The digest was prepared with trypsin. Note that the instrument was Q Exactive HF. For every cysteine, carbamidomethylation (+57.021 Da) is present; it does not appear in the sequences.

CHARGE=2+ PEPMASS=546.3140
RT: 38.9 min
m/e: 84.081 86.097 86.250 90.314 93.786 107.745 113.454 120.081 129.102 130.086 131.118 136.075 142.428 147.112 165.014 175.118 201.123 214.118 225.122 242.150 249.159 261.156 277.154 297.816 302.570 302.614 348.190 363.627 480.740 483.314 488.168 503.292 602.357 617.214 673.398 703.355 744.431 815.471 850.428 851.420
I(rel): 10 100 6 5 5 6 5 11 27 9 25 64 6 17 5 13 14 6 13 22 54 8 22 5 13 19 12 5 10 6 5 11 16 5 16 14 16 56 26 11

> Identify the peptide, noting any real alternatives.
  YLAAAVITNR, 0.99

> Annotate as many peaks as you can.
86.10: immonium L/I
136.08: immonium Y
815.47: y(8)
249.16: a(2)
242.15: AAV internal
277.15: b(2)
673.40: y(6)
744.43: y(7)
602.36: y(5)
175.12: y(1)
348.19: b(3)
503.29: y(4)
214.12: AAA internal

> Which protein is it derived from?
Eukaryotic translation initiation factor 3 subunit E (INT6, A0A1L9UX28), residues 279 to 288.

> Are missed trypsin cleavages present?
No site was missed.

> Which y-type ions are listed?
y1, y4, y5, y6, y7 and y8.

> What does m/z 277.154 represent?
m/z 277.154 is b(2): the first 2 residues (YL), charge 1+.